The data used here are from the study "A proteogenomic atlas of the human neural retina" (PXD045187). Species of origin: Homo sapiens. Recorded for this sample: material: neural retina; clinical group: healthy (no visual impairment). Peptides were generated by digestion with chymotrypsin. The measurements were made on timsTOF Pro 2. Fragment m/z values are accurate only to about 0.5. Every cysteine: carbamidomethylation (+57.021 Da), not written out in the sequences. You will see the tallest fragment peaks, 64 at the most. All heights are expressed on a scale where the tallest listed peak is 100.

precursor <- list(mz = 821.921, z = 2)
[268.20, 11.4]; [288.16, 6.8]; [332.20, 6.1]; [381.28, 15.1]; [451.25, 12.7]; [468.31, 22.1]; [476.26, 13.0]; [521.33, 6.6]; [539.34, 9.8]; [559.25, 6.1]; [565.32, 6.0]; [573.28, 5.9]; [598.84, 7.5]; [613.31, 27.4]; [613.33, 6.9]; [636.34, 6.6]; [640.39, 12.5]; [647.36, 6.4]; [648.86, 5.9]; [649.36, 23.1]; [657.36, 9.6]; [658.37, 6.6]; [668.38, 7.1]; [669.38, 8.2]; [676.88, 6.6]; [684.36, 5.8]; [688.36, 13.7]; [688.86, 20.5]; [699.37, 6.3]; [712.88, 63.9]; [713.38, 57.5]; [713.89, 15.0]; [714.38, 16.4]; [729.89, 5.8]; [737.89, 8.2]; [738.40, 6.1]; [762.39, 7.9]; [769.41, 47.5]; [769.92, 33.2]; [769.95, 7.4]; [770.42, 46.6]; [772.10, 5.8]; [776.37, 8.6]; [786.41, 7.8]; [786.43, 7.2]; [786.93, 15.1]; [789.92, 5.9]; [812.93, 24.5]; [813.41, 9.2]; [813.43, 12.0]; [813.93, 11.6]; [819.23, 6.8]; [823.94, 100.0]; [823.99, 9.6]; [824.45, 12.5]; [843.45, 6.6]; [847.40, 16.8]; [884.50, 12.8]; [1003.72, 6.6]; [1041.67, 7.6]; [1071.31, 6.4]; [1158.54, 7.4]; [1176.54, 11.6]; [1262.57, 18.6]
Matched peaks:
- y4, 476.26
- y5 +H, 613.31
- y6 +Y, 776.37
- y7 +A, 847.40
- y11, 1262.57
- y12++ +I, 688.36
- y13++ +V, 737.89
- y14++ +P, 786.41
- b3 +APV, 268.20
- b4 +I, 381.28
- b5 +S, 468.31
- b6 +A, 539.34
- b7 +E, 668.38
- b12++, 648.86
- b13++ +Q, 712.88
- b14++ +L, 769.41
- y10-NH3, 1158.54
- b5-NH3, 451.25
- b6-H2O, 521.33
- parent-H2O++, 812.93
Putative peptide: APVISAEKAYHEQLS 0.99
Molecular formula: C73H115N19O24
Specificity: one end was not made by the enzyme
Order not shown by the fragments: none